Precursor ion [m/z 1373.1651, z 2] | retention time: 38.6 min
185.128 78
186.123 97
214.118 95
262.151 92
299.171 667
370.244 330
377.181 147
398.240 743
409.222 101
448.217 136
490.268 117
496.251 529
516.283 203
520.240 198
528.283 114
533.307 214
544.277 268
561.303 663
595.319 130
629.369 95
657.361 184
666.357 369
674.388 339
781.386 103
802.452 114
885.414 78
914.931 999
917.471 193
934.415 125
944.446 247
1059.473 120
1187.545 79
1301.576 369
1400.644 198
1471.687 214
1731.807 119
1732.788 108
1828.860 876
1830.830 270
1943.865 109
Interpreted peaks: y2 = 262.151, y3 = 409.222, y4 = 496.251, y5 = 595.319, y6 = 666.357, y7 = 781.386, y8 = 944.446, y9 = 1059.473, y10 = 1187.545, y11 = 1301.576, y12 = 1400.644, y13 = 1471.687, y15 = 1731.807, y16 = 1828.860, y16(2+) = 914.931, y17 = 1943.865, b2 = 185.128, b3 = 299.171, b4 = 398.240, b5 = 561.303, b6 = 674.388, b7 = 802.452, b8 = 917.471, b5-17 = 544.277, b6-17 = 657.361, a4 = 370.244, a5 = 533.307, int NV-28 = 186.123, int NV = 214.118, int NVY = 377.181, int YAVN = 448.217, int LNVY = 490.268, int YIQD = 520.240, int PPYAV = 528.283
Top candidate: ALNVYIQDPPYAVNQDYDAVSFSR
Chance of being right: 0.99
PTMs: none
Molecular formula: C124H181N31O40
Theoretical neutral mass: 2744.3082 Da
Precursor error: +2.7 ppm
Explained intensity: 91%
Backbone bonds with an ion: 20 of 23
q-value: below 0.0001
Source protein: Peptidase M43 pregnancy-associated plasma-A domain-containing protein (Amuc_1119, B2UR60)
Taxon: Akkermansia muciniphila
Residues whose order the peaks leave open: A1-L2, P10-Y11, S23-R24

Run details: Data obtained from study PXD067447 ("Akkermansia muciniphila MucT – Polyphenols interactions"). The sample analysed here came from Akkermansia muciniphila ATCC BAA-835. Recorded for this sample: strain: MucT (ATCC BAA-835); material: cells; medium: basal medium; treatment: vehicle control; time: 12 h. The enzyme used for digestion was trypsin. Recorded with HCD fragmentation (instrument: Orbitrap Exploris 480).